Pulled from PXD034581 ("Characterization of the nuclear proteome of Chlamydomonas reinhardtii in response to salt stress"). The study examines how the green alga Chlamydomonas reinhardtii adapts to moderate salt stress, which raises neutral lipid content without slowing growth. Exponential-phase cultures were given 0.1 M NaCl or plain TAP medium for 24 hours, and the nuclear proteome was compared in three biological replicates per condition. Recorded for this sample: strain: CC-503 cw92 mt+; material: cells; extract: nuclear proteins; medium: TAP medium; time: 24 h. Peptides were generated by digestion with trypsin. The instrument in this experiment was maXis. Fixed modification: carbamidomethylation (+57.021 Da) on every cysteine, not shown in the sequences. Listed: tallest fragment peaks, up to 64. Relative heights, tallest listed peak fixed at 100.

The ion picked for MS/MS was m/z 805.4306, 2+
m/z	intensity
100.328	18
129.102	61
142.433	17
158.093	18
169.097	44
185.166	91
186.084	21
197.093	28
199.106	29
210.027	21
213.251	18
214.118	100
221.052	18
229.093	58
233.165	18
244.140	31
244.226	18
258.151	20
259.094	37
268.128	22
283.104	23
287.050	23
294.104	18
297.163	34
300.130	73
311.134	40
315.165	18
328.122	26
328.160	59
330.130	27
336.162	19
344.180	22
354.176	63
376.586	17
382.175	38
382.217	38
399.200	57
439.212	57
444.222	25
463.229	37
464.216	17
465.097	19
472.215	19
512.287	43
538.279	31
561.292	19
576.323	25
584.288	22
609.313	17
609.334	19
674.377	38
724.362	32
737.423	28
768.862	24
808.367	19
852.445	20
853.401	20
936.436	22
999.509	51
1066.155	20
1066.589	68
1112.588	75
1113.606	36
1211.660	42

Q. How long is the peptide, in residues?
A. A total of 14 residues.

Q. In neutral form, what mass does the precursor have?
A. The value is 1608.847 Da, the product of (m/z − 1.00728) and 2.

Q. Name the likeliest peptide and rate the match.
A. VNNAVLFDKAVYEK, confident, 99%

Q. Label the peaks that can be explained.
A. y1-H2O (129.102); b2-NH3 (197.093); b2 (214.118); internal-NNA (300.130); b3-NH3 (311.134); internal-DKA (315.165); b3 (328.160); b4-NH3 (382.175); b4 (399.200); y3 (439.212); y4 (538.279); y5 (609.334); y6 (737.423); y7 (852.445); y8 (999.509); y9 (1112.588); y10 (1211.660)

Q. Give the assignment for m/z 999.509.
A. The peak at m/z 999.509 is assigned to y8, which represents the last 8 residues (FDKAVYEK), charge 1+.

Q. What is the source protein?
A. 40S ribosomal protein S25 (CHLRE_08g382500v5, A8IZ36), residues 36 to 49.

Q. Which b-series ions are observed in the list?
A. b2, b3 and b4.